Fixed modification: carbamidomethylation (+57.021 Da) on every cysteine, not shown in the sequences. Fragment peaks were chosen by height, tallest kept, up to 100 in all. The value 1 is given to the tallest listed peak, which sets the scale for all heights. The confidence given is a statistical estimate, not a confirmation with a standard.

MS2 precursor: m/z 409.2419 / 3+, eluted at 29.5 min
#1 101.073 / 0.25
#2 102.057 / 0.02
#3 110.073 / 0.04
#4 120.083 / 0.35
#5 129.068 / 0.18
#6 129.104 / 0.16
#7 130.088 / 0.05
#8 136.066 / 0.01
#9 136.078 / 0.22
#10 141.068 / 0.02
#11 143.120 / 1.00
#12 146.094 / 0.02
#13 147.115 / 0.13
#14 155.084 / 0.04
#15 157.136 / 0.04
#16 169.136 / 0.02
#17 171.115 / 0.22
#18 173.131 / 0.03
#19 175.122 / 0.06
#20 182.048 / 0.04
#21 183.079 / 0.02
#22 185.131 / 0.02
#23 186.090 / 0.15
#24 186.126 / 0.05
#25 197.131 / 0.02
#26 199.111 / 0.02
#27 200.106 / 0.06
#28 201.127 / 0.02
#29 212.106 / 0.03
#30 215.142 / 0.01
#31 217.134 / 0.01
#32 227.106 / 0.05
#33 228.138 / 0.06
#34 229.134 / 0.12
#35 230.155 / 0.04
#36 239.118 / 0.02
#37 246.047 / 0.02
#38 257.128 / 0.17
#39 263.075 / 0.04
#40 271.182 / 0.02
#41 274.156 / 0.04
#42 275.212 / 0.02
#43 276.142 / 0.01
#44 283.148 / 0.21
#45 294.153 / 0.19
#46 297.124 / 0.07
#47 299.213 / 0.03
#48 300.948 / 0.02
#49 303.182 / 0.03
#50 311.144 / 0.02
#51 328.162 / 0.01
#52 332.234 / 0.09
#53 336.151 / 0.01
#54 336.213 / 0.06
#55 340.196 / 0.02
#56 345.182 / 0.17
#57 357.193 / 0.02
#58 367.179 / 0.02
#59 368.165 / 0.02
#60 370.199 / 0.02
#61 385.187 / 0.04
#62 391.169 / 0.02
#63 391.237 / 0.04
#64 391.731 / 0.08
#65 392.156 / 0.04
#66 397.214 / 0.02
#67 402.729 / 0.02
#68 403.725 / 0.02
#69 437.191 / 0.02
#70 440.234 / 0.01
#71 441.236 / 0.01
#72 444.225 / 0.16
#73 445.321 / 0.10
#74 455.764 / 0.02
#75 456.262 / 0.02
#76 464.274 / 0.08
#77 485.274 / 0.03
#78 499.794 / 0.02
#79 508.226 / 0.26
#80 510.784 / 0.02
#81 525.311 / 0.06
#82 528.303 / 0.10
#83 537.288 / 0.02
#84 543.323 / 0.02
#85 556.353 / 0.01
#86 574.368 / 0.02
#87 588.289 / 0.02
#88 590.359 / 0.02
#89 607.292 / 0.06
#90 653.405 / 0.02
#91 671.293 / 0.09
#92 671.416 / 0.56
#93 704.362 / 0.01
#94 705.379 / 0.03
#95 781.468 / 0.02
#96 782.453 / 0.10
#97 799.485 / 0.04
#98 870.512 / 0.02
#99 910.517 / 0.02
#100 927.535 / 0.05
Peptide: GLGAGAQPEIGKK
Conf.: 99%
Modifications: none | Chemical formula: C53H92N16O17 | Calculated mass: 1224.6826 Da | Matched intensity: 53% | Bond coverage: 11 of 12 | Precursor neutral mass: 1224.704 Da | Stretches of unproven order: G1-L2
Peak labels: {"immonium Q": 101.073, "immonium E": 102.057, "y1-H2O": 129.104, "y1-NH3": 130.088, "a2": 143.120, "y1": 147.115, "b2": 171.115, "internal GAG": 186.090, "internal AGA": 200.106, "b3": 228.138, "internal GAQ": 257.128, "y2": 275.212, "internal IGK": 299.213, "y3": 332.234, "y6++": 336.213, "y7-H2O++": 391.237, "y7-NH3++": 391.731, "internal PEIG": 397.214, "y4": 445.321, "y9-NH3++": 455.764, "y9-NH3++ iso1": 456.262, "y9++": 464.274, "y10++": 499.794, "internal PEIGK": 525.311, "y11++": 528.303, "b7-H2O": 537.288, "y5-H2O": 556.353, "y5": 574.368, "y6-H2O": 653.405, "y6": 671.416, "y7-H2O": 781.468, "y7-NH3": 782.453, "y7": 799.485, "y8": 870.512, "y9-NH3": 910.517, "y9": 927.535}

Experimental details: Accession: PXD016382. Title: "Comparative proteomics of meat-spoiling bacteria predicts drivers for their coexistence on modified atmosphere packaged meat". Cleavage enzyme: trypsin. Recorded with HCD fragmentation (instrument: Q Exactive HF-X).